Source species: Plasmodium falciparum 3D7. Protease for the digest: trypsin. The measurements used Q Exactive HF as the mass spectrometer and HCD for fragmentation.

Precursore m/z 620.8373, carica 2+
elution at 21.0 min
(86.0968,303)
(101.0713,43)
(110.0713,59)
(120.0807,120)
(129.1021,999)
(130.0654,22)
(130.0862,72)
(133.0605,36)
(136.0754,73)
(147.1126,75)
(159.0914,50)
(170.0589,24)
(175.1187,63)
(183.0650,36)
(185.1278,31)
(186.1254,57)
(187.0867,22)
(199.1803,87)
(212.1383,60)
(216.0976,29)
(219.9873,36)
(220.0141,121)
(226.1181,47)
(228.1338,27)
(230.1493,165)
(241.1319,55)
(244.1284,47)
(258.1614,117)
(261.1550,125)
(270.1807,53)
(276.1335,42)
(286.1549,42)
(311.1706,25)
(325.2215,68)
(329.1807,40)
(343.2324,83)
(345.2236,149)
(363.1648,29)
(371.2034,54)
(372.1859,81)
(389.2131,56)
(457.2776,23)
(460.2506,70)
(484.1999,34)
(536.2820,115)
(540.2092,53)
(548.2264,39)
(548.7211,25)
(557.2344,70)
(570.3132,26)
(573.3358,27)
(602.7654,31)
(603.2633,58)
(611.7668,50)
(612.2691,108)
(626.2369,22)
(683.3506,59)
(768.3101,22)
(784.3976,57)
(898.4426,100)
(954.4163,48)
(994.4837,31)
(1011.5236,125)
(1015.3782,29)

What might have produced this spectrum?
1. TKLNTFFQNK [99%]

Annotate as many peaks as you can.
86.0968: immonium L/I
101.0713: immonium Q
120.0807: immonium F
129.1021: y1-H2O
130.0862: y1-NH3
147.1126: y1
212.1383: b2-H2O
230.1493: b2
244.1284: y2-NH3
261.1550: y2
311.1706: internal-LNT-H2O
325.2215: b3-H2O
329.1807: internal-LNT
343.2324: b3
363.1648: internal-NTF
371.2034: y3-H2O
372.1859: y3-NH3
389.2131: y3
457.2776: b4
536.2820: y4
570.3132: y9++
683.3506: y5
784.3976: y6
898.4426: y7
1011.5236: y8